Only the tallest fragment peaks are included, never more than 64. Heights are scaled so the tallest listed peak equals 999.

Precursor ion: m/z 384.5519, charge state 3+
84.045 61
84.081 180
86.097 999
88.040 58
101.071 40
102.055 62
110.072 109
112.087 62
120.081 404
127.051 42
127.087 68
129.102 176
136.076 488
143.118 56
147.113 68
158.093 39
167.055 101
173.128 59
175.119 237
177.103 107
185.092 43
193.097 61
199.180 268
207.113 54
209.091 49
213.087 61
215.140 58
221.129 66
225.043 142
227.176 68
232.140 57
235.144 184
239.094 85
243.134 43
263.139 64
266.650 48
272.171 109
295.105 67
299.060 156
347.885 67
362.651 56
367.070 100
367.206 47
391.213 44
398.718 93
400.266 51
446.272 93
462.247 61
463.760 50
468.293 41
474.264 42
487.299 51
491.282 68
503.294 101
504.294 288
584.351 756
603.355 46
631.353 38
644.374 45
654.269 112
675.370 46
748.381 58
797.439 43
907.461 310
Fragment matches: 175.119 -> y1, 272.171 -> y2, 400.266 -> y3, 487.299 -> y4, 584.351 -> y5, 398.718 -> y7²⁺, 227.176 -> b2, 158.093 -> y1-NH3, 907.461 -> y8-H2O, 199.180 -> a2, 185.092 -> int(PS), 213.087 -> int(PD), 215.140 -> int(IE-CO), 243.134 -> int(IE), 84.045 -> E-H2O immonium, 84.081 -> K-NH3 immonium, 86.097 -> L/I immonium, 88.040 -> D immonium, 102.055 -> E immonium, 112.087 -> R-NH3 immonium
Peptide matches: {"LIEPDPSKPR": "99%"}
Modified residues: none | Chemical formula: C51H86N14O16 | Monoisotopic mass: 1150.6346 Da | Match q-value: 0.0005 | Precursor neutral mass: 1150.634 Da

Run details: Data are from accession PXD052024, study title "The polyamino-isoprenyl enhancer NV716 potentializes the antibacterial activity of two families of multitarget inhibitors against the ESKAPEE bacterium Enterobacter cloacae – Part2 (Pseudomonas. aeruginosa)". organism=Pseudomonas aeruginosa BWHPSA046. The protease here was trypsin. Instrument for these spectra: Q Exactive Plus. The peak lists were processed by MaxQuant, which moves fragments of known charge to their 1+ m/z.